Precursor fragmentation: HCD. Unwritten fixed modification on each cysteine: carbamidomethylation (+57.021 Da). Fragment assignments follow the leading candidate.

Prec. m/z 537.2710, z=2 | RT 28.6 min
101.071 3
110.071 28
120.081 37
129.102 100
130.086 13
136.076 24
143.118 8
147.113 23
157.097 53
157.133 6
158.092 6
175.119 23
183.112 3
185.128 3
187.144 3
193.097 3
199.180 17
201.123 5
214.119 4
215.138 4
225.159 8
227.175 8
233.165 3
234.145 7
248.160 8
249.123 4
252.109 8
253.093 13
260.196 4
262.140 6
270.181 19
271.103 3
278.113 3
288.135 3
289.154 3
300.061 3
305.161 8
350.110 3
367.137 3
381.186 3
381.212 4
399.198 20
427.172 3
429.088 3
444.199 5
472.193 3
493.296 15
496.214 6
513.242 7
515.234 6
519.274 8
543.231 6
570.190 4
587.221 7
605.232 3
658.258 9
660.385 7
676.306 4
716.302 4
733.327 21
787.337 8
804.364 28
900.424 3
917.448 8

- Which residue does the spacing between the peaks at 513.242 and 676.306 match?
  Taking the difference yields 163.064, in agreement with tyrosine (Y), residue mass 163.063.

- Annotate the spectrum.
  129.102 a1 | 157.097 b1 | 804.364 y7 | 110.071 H immonium | 136.076 Y immonium | 147.113 y1 | 733.327 y6 | 399.198 y3 | 270.181 b2 | 253.093 internal HD | 130.086 y1-NH3 | 787.337 y7-NH3 | 917.448 y8 | 252.109 internal NH | 513.242 y4 | 496.214 y4-NH3 | 157.133 internal LA-CO | 262.140 y2 | 716.302 y6-NH3 | 676.306 y5 | 381.186 y3-H2O | 278.113 internal YN | 900.424 y8-NH3 | 367.137 internal NHD | 185.128 internal LA | 472.193 internal GYNH

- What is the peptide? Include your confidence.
  (+43.01)-LLAGYNHDK (very strong)

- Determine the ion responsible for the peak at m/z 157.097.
  m/z 157.097 is due to b1, that is, the first residue (L), charge 1+.

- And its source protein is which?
  BOS complex subunit NOMO1 (NOMO1, Q15155), residues 1171 to 1179; number of other genes with the same peptide: 2.